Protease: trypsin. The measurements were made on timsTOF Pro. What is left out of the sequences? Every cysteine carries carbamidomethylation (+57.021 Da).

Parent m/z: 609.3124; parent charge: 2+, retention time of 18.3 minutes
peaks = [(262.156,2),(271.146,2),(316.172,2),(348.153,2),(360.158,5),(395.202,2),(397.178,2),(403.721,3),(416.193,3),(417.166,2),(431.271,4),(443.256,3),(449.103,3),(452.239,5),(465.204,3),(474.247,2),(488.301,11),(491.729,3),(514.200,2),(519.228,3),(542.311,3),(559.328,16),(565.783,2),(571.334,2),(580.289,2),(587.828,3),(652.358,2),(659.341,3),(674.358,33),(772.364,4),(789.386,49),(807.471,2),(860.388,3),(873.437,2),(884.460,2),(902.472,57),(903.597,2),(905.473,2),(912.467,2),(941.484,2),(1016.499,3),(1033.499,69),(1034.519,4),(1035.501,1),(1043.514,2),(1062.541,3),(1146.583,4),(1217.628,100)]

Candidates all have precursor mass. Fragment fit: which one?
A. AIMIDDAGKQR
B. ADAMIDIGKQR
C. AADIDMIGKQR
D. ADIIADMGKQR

Choose A, AIMIDDAGKQR.

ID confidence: 90%
Ions assigned: b3 (316.172), int MID (360.158), y7^2+ (395.202), y3 (431.271), y4 (488.301), y5-17 (542.311), y5 (559.328), y6 (674.358), y7-17 (772.364), y7 (789.386), y8-18 (884.460), y8 (902.472), y9-17 (1016.499), y9 (1033.499), b10 (1043.514), y10 (1146.583), p (1217.628)